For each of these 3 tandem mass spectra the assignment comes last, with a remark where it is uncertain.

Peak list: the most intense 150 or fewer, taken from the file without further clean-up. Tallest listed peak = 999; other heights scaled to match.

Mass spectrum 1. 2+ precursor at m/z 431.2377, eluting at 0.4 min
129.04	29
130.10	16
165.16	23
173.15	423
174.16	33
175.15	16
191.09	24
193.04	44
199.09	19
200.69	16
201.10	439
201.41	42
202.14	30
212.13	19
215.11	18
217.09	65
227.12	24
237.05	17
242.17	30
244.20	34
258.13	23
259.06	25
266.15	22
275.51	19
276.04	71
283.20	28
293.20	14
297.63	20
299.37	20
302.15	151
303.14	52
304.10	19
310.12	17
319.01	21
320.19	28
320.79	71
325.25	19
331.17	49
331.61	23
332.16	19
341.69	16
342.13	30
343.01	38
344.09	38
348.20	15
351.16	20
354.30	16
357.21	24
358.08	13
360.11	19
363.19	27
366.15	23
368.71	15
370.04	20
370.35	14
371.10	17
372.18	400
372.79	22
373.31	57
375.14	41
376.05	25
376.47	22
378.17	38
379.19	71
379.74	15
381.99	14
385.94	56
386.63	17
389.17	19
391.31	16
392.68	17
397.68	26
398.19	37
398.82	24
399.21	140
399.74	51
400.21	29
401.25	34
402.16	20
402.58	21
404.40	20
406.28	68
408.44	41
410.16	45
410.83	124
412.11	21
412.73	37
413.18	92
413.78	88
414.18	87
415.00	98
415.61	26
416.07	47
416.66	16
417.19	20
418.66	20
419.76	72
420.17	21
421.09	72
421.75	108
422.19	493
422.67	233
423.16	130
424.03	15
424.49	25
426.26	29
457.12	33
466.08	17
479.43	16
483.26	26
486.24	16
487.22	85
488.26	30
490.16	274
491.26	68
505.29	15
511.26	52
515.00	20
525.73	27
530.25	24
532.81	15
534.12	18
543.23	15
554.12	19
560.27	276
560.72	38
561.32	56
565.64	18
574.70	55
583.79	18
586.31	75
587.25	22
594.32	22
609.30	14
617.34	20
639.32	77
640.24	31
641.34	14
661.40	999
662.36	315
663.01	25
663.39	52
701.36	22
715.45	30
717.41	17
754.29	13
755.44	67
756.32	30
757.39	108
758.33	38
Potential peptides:
1) EATSTKPK (35%)
Fragment matches: 173.15 is a2, 201.10 is b2, 227.12 is y2-NH3, 244.20 is y2, 302.15 is b3, 372.18 is y3, 422.19 is precursor-H2O 2+, 490.16 is b5, 491.26 is b5 isotope, 560.27 is y5, 661.40 is y6, 662.36 is y6 isotope

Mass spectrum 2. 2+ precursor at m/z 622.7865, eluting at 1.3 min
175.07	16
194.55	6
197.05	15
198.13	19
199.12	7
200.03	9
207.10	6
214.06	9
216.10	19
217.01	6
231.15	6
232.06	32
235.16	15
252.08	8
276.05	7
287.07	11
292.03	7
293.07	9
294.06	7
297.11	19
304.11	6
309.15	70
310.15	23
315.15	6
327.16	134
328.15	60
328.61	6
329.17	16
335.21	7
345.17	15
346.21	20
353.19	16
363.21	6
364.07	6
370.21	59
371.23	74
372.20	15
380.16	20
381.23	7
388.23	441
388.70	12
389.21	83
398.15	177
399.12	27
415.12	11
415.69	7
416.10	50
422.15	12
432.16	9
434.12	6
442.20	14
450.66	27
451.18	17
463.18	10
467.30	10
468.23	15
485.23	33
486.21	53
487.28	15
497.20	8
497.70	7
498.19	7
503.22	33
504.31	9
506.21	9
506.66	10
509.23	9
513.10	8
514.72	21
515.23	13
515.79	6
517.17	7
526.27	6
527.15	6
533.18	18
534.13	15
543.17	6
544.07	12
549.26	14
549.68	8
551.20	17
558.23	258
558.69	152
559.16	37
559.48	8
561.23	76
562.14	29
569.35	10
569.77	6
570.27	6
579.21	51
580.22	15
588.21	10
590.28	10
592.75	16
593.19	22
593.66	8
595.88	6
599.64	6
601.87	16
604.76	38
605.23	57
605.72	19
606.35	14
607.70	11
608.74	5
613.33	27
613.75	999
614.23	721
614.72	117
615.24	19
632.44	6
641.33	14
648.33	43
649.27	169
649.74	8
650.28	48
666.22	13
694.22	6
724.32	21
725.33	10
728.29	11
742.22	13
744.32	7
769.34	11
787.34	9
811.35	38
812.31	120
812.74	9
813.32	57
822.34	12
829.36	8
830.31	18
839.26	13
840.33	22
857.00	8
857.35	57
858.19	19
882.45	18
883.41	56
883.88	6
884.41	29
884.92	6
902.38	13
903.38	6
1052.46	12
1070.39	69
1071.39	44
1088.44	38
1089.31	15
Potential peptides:
1) ESQAYYDGRR (99%)
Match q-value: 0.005
Fragment matches: 327.16 is b3-H2O, 370.21 is y3-H2O, 371.23 is y3-NH3, 372.20 is y3-NH3 isotope, 388.23 is y3, 398.15 is b4-H2O, 416.10 is b4, 450.66 is y7 2+, 485.23 is y4-H2O, 486.21 is y4-NH3, 487.28 is y4-NH3 isotope, 503.22 is y4, 504.31 is y4 isotope, 514.72 is y8 2+, 558.23 is y9 2+, 561.23 is b5-H2O, 579.21 is b5, 580.22 is b5 isotope, 613.75 is precursor-H2O 2+, 648.33 is y5-H2O, 649.27 is y5-NH3, 724.32 is b6-H2O, 725.33 is b6-H2O isotope, 811.35 is y6-H2O, 812.31 is y6-NH3, 840.33 is b7-NH3, 857.35 is b7, 858.19 is b7 isotope, 883.41 is y7-NH3, 1070.39 is b9, 1071.39 is b9 isotope

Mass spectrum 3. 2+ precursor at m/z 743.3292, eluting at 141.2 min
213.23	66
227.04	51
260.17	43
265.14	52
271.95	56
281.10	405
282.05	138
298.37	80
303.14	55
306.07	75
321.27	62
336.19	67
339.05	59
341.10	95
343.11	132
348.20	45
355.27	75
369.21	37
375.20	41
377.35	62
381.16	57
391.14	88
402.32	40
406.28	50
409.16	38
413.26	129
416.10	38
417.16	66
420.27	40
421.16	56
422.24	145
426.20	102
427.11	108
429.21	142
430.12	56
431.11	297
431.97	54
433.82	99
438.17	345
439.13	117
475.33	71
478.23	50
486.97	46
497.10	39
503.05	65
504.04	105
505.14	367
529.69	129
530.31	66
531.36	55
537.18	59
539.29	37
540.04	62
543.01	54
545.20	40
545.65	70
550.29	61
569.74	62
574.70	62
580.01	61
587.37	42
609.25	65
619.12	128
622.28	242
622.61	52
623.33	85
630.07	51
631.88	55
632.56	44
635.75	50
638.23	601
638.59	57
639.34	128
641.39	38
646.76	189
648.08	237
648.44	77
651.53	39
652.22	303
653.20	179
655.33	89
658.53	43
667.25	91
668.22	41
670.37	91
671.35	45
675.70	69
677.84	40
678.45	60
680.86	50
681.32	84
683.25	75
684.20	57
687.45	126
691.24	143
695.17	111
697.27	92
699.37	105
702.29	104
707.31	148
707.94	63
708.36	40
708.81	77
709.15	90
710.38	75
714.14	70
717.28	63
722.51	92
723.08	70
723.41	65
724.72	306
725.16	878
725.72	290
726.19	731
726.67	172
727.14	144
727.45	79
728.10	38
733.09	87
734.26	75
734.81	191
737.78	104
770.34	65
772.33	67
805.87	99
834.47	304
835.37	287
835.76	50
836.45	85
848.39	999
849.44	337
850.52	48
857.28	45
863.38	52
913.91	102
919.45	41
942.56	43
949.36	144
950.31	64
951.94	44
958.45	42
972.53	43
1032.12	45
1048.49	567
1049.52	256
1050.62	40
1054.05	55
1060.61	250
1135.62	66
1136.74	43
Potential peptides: none found

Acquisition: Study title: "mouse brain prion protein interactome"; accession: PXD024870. The sample was taken from Mus musculus. The protein sample was treated with trypsin for digestion. Tandem mass spectra were obtained on Orbitrap Fusion ETD by means of CID fragmentation. Fragment tolerance: 0.5 m/z.